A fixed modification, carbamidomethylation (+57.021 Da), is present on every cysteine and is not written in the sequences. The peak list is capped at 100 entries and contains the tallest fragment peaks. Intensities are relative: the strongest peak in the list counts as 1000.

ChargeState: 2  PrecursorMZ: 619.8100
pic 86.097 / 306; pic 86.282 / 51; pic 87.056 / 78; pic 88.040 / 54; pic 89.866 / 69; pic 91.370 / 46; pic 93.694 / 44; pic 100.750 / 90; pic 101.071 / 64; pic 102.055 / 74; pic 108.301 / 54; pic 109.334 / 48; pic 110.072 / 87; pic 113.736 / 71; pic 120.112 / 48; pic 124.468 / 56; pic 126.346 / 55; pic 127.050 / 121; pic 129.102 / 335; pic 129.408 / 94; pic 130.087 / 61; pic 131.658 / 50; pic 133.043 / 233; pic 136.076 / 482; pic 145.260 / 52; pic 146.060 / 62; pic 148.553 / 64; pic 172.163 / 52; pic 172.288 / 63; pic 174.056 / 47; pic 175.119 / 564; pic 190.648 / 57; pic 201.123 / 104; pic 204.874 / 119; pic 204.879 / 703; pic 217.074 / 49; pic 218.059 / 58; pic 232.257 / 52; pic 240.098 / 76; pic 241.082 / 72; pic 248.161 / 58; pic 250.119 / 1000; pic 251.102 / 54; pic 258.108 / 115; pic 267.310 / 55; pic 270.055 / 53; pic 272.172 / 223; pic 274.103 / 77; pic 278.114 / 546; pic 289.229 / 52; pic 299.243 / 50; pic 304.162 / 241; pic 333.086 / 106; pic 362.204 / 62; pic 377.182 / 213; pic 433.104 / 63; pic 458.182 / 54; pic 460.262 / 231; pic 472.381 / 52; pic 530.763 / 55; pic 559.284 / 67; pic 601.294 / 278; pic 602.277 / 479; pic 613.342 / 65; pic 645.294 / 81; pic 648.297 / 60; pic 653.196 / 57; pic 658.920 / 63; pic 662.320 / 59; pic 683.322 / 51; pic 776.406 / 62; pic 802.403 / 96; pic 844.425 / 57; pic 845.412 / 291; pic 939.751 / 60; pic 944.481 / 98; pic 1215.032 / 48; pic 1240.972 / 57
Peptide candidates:
* NYVSLSDRER: 0.99
Mods: none
Calculated mass: 1237.6051 Da
Error: +0.3 ppm
Explained intensity: 44%
Bonds covered: 6 of 9
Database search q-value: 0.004
Precursor neutral mass: 1237.605 Da
Stretches of unproven order: N1-Y2, S4-L5, S6-D7
What each peak is: immonium L/I (86.097), a1 (87.056), immonium D (88.040), immonium E (102.055), immonium Y (136.076), y1 (175.119), int. SL (201.123), a2 (250.119), b2 (278.114), y2 (304.162), b3 (377.182), y3 (460.262), b5-H2O (559.284), y5-NH3 (645.294), y5 (662.320), y7-H2O (844.425), y7-NH3 (845.412), y8-NH3 (944.481)

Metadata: enzyme=trypsin. Run on Q Exactive.